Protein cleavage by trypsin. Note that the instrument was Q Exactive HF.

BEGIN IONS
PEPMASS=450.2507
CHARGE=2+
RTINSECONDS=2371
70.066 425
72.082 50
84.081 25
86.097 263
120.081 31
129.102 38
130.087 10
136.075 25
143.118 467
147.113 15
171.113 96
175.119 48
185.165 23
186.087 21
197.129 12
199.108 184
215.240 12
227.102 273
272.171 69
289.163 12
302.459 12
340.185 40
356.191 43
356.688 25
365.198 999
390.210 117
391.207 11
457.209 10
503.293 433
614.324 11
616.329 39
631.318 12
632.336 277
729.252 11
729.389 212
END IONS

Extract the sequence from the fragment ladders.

Precursor: m/z 450.2507; charge: 2+; neutral mass: 898.487 Da.

The y ladder begins at 19.018 (water plus a proton) and is read from the C-terminus:
y1 175.119: +156.101 = R
y2 289.163: +114.044 = N
y3 390.210: +101.047 = T
y4 503.293: +113.083 = L/I
y5 632.336: +129.043 = E
y6 729.389: +97.053 = P
From the final y ion to the whole peptide (MH+): 170.11 = tentatively A + V, or G + L/I, order unknown

The steps fix <170.11>PELTNR, where a mass stands for residues that they leave open. L stands for leucine or isoleucine, which have the same mass.

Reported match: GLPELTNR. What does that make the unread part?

170.11 Da is GL, whose residues add up to 170.106.
Total: 898.487 Da calculated, 898.487 Da from the precursor.

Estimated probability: 99%
Fragment annotation: 365.20 [y6++], 143.12 [a2], 503.29 [y4], 70.07 [imm. P], 632.34 [y5], 227.10 [int(PE)], 86.10 [imm. L/I], 729.39 [y6], 199.11 [int(PE-CO)], 390.21 [y3], 171.11 [b2], 175.12 [y1], 356.19 [y6-H2O++], 340.19 [int(LPE)], 356.69 [y6-NH3++], 289.16 [y2], 614.32 [y5-H2O]